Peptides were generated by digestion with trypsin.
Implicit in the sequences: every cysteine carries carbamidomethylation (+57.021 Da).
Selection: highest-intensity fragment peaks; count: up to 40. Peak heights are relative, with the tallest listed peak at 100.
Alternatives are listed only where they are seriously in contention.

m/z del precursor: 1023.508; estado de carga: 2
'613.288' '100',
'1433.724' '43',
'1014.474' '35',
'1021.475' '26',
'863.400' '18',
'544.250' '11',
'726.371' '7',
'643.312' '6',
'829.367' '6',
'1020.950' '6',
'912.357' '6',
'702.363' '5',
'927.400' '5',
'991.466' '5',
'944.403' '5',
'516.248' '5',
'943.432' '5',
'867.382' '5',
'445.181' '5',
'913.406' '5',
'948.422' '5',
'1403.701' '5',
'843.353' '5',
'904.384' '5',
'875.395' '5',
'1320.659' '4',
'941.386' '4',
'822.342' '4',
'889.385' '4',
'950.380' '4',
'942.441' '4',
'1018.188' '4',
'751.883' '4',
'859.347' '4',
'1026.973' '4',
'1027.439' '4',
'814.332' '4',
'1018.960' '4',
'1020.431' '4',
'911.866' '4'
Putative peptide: [Gln->pyro-Glu]-QWFVVGELLQHLPPEDR
Match confidence: good, 90%
PTMs: cyclisation to pyroglutamate on the N-terminus; Calculated mass: 2045.0371 Da; Neutral mass: 2045.001 Da; Order not shown by the fragments: Q1-F3, G6-E7, Q10-H11, P13-R17
What each peak is: 613.288 is y5, 726.371 is y6, 991.466 is y8, 1403.701 is y12, 702.363 is y12^2, 751.883 is y13^2, 445.181 is b3, 544.250 is b4, 643.312 is b5, 829.367 is b7, 1320.659 is b11, 1433.724 is b12